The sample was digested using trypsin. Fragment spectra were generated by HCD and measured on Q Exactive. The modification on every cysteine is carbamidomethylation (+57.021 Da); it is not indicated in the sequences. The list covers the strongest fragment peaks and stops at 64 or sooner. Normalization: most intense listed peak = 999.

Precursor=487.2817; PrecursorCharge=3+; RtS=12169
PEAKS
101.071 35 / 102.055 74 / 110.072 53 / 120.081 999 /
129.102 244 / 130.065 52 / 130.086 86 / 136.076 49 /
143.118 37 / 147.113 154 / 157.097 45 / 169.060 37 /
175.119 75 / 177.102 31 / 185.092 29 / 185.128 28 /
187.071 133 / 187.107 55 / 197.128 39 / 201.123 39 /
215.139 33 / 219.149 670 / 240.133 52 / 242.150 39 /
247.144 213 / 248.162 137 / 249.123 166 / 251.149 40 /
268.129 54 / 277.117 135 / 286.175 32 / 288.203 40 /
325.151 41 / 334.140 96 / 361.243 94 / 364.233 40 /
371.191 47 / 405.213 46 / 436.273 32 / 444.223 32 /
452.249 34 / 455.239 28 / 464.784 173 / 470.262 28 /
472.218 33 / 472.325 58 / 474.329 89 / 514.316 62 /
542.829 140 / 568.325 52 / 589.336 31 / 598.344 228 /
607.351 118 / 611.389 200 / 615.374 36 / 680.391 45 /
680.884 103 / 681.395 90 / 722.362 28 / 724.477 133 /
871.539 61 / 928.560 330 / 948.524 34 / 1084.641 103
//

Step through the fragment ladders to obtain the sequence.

The precursor at m/z 487.2817 with charge 3+ has a neutral mass of 1458.823 Da.

The y series goes from the C-terminus, and its starting value is water plus a proton (19.018):
y1 147.113: +128.095 = K
y2 248.162: +101.049 = T
y3 361.243: +113.081 = L/I
y4 474.329: +113.086 = L/I
y5 611.389: +137.060 = H
y6 724.477: +113.088 = L/I
y7 871.539: +147.062 = F
y8 928.560: +57.021 = G
y10 1084.641: +156.081 = a gap (could be G + V, in either order)
Delta (MH+ - last y): 375.19 = unidentified residues

Partial sequence: [375.19 Da][156.081 Da]GFLHLLTK. I and L are not distinguished.

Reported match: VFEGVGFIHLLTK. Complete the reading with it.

375.19: VFE, 375.179 by calculation
156.081: GV, 156.090 by calculation
Whole peptide: calculated 1458.823 Da, measured 1458.823.

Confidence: 99%
Labelled peaks:
102.055 imm. E
110.072 imm. H
120.081 imm. F
129.102 y1-H2O
130.086 y1-NH3
147.113 y1
157.097 int. GV
169.060 int. EG-H2O
187.071 int. EG
197.128 int. LT-H2O
215.139 int. LT
219.149 a2
247.144 b2
248.162 y2
249.123 int. FE-CO
251.149 int. IH
277.117 int. FE
334.140 int. FEG
361.243 y3
364.233 int. IHL
436.273 y7^2
455.239 int. GFIH
464.784 y8^2
474.329 y4
514.316 y9^2
542.829 y10^2
598.344 y11-H2O^2
607.351 y11^2
611.389 y5
680.884 y12^2
724.477 y6
871.539 y7
928.560 y8
1084.641 y10